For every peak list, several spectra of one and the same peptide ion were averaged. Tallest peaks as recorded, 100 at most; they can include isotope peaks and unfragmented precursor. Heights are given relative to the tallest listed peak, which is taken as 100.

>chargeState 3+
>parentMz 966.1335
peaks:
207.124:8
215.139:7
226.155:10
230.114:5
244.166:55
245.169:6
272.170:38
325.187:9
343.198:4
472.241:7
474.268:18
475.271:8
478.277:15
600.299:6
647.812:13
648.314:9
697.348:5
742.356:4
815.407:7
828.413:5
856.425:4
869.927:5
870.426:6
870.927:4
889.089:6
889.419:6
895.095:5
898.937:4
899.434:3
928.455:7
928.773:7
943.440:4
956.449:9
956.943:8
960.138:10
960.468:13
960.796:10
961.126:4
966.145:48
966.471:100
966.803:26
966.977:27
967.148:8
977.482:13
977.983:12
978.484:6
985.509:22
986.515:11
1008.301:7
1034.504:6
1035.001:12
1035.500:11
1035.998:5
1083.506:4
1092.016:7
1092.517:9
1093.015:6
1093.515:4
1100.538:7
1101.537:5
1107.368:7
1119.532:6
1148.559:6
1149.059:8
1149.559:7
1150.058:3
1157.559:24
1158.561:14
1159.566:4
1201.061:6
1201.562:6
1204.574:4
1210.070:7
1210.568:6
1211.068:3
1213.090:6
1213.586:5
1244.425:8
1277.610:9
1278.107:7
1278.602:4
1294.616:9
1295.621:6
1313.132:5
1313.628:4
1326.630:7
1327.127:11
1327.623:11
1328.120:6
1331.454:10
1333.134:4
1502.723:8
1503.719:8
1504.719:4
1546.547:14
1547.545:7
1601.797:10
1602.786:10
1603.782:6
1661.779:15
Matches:
  LTQEQLDN[Deamidated]FRQEVHGN[Deamidated]GLSSYPHPK: 0.99
Matched intensity: 66% | Bonds covered: 14 of 24 | Protein: Pyruvate dehydrogenase E1 component (aceE, P0AFG8) | Position in protein: 158-182 | Taxon: Escherichia coli | Order not fixed by the main ion series: L1-T2, L6-D7, F9-E12, G17-L18, S19-Y21, P22-H23, P24-K25
Peak assignments:
| m/z | ion |
|---|---|
| 966.471 | prec 3+ iso1 |
| 244.166 | y2 |
| 966.145 | prec 3+ |
| 966.803 | prec 3+ iso2 |
| 1157.559 | y11 |
| 985.509 | y9 |
| 478.277 | y4 |
| 1158.561 | y11 iso1 |
| 977.482 | y17 2+ |
| 647.812 | y12 2+ |
| 960.468 | prec-H2O 3+ iso1 |
| 977.983 | y17 2+ iso1 |
| 1035.001 | y18 2+ |
| 986.515 | y9 iso1 |
| 1035.500 | y18 2+ iso1 |
| 960.138 | prec-H2O 3+ |
| 960.796 | prec-H2O 3+ iso2 |
| 226.155 | y2-H2O |
| 956.449 | b16 2+ |
| 1277.610 | y22 2+ |
| 325.187 | b3-H2O |
| 648.314 | y12 2+ iso1 |
| 1294.616 | y12 |
| 956.943 | b16 2+ iso1 |
| 967.148 | prec 3+ iso3 |
| 1503.719 | b12 |
| 1100.538 | y10 |
| 1278.107 | y22 2+ iso1 |
| 215.139 | b2 |
| 472.241 | b4 |
| 1210.070 | b21 2+ |
| 815.407 | y7 |
| 1201.061 | b21-H2O 2+ |
| 870.426 | b14 2+ |
| 1210.568 | b21 2+ iso1 |
| 1213.090 | y21 2+ |
| 978.484 | y17 2+ iso2 |
| 245.169 | y2 iso1 |
| 1295.621 | y12 iso1 |
| 600.299 | b5 |
| 1201.562 | b21-H2O 2+ iso1 |
| 1119.532 | b20-H2O 2+ |
| 828.413 | b7 |
| 1213.586 | y21 2+ iso1 |
| 697.348 | y13 2+ |
| 230.114 | internal-TQ |
| 1035.998 | y18 2+ iso2 |
| 1101.537 | y10 iso1 |
| 1083.506 | y10-NH3 |
| 961.126 | prec-H2O 3+ iso3 |
| 1159.566 | y11 iso2 |
| 1333.134 | y23-NH3 2+ |
| 1278.602 | y22 2+ iso2 |
| 870.927 | b14 2+ iso1 |
| 943.440 | b8 |
| 898.937 | b15 2+ |
| 1504.719 | b12 iso1 |
| 343.198 | b3 |
| 1204.574 | y21-NH3 2+ |
| 1211.068 | b21 2+ iso2 |
| 899.434 | b15 2+ iso1 |

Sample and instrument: The sample was sourced from Escherichia coli. For these spectra the fragmentation method was HCD.